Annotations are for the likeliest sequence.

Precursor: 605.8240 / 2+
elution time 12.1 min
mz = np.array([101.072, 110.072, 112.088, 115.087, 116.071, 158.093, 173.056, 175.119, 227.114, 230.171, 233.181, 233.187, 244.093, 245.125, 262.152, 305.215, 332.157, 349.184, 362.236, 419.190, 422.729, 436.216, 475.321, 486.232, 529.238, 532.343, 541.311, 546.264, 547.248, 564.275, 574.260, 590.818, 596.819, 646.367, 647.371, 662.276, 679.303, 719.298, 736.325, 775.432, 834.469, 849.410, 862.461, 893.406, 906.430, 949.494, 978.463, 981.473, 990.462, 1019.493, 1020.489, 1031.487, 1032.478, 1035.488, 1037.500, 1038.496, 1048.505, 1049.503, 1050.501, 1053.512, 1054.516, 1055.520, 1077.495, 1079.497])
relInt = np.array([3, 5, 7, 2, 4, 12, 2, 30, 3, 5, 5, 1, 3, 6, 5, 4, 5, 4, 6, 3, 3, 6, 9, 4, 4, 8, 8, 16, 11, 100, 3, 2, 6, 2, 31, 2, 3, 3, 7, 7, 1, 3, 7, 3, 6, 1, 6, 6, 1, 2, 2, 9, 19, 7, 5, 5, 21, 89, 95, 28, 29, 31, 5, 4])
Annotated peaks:
101.072: Q immonium
112.088: R-NH3 immonium
158.093: y1-NH3+
173.056: int GD
175.119: y1+
244.093: int DQ
245.125: y2-NH3+
262.152: y2+
305.215: cleaved tag
332.157: y3-NH3+
349.184: y3+
362.236: b1+
419.190: y4-NH3+
436.216: y4+
475.321: b2+
532.343: b3+
546.264: y5-H2O+
547.248: y5-NH3+
564.275: y5+
596.819: prec-H2O++
647.371: b4+
662.276: y6-NH3+
679.303: y6+
719.298: y7-NH3+
736.325: y7+
775.432: b5+
834.469: a6+
849.410: y8+
862.461: b6+
949.494: b7+
1019.493: b8-NH3+
1020.489: b8-NH3+ 13C
Possible identities:
1. [TMTpro]-GLGDQSSSR - 0.99
Chemical formula: C42[13C]7H84N14[15N]2O19
Intensity explained: 43%
Protein: Sorbin and SH3 domain-containing protein 2 (Sorbs2, Q3UTJ2)
Protein's organism: Mus musculus
Order not fixed by the main ion series: none

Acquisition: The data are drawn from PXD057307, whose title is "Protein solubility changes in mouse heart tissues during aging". Taxonomy: Mus musculus. Experimental condition: material: heart tissue; fraction: 40. Cleavage enzyme: trypsin. Fragmentation by HCD; spectra measured on Q Exactive HF.